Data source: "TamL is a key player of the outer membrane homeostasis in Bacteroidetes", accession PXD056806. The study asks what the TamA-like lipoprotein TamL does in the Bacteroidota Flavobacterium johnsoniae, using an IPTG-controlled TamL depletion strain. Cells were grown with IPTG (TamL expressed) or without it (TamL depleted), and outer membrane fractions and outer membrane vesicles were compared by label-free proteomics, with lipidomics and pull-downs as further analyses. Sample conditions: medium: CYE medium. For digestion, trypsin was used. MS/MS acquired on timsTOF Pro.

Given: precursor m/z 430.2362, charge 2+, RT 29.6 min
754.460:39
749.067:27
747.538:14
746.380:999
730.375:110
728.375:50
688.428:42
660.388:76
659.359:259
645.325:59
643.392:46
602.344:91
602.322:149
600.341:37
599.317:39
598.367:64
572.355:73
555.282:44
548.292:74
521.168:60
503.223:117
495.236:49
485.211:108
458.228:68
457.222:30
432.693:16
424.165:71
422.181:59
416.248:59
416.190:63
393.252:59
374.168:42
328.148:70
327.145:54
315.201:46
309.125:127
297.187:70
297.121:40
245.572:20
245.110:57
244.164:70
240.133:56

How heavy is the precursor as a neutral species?
Subtract 1.00728 from the m/z and multiply the result by 2: 858.458 Da.

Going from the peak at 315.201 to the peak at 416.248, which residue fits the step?
A residue mass of 101.048, that of threonine (T), matches the observed gap of 101.047.

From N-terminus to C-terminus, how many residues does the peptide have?
Residues: 8.

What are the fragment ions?
244.164,y2
315.201,y3
416.248,y4
602.322,y5
746.380,y7
728.375,y7-H2O
240.133,b3-H2O
416.190,int. GWTA

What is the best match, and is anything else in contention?
1) LSGWTAPK | 99%

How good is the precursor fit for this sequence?
Against the calculated m/z of 430.2373, the error is -2.4 ppm.